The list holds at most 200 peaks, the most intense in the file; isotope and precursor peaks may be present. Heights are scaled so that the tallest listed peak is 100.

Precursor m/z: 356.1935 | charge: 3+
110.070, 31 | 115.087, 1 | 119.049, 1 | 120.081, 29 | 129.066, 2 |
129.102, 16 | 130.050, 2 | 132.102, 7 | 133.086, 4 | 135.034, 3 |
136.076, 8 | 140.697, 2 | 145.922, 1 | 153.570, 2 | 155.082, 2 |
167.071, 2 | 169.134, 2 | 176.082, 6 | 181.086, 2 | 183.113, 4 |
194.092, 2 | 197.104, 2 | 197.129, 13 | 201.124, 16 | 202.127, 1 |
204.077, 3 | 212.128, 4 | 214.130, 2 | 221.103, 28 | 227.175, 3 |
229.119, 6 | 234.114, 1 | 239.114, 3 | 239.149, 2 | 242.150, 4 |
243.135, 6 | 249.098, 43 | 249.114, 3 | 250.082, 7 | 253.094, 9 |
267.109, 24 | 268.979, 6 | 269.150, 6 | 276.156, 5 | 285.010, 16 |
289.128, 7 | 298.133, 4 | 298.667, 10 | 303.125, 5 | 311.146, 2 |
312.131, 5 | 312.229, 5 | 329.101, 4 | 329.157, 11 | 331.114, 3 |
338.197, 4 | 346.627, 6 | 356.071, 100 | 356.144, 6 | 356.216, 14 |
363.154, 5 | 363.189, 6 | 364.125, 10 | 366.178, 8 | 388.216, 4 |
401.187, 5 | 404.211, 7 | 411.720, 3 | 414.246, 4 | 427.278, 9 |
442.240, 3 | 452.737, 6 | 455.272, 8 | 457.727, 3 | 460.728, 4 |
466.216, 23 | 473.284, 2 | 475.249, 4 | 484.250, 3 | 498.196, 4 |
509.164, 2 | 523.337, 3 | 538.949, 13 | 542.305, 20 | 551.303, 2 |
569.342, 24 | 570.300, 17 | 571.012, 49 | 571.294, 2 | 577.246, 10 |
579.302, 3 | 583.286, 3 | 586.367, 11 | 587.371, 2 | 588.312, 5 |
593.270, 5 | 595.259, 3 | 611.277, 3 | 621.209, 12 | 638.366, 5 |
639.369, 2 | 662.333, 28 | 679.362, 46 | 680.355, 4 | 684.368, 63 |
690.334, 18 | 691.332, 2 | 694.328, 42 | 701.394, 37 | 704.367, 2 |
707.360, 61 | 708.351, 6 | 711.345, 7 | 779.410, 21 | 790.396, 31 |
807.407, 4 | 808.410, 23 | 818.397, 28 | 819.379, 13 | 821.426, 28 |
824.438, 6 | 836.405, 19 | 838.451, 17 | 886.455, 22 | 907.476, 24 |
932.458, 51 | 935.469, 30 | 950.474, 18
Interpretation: VEHDGRIQI
P(correct): 99%
Precursor error: +1.8 ppm
Matched intensity: 29%
Cleavages seen: 7 of 8
Organism: Homo sapiens
Order not fixed by the main ion series: G5-R6
Labelled peaks:
110.070  immonium H
132.102  y1
201.124  a2
202.127  a2 iso1
229.119  b2
242.150  y2-H2O
243.135  y2-NH3
329.157  internal DGR
366.178  b3
404.211  b7^2+
442.240  internal DGRI
455.272  internal GRIQ
466.216  internal HDGR
475.249  y8-H2O^2+
484.250  y8^2+
569.342  y5-NH3
586.367  y5
587.371  y5 iso1
684.368  y6-NH3
694.328  b6
701.394  y6
807.407  b7
821.426  y7-NH3
838.451  y7
907.476  a8
935.469  b8
950.474  y8-NH3

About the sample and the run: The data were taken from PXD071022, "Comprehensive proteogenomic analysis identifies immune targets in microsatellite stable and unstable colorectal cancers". The sample was taken from Homo sapiens. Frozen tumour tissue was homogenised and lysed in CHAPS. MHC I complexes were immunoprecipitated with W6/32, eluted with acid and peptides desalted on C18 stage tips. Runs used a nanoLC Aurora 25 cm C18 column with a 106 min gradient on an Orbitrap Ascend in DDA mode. Recorded for this sample: material: primary tumor tissue (large intestine); clinical group: mucinous adenocarcinoma; extract: HLA class I peptides (W6/32 immunoprecipitation). Measurement was carried out with no protease digestion. Which instrument? Orbitrap Ascend.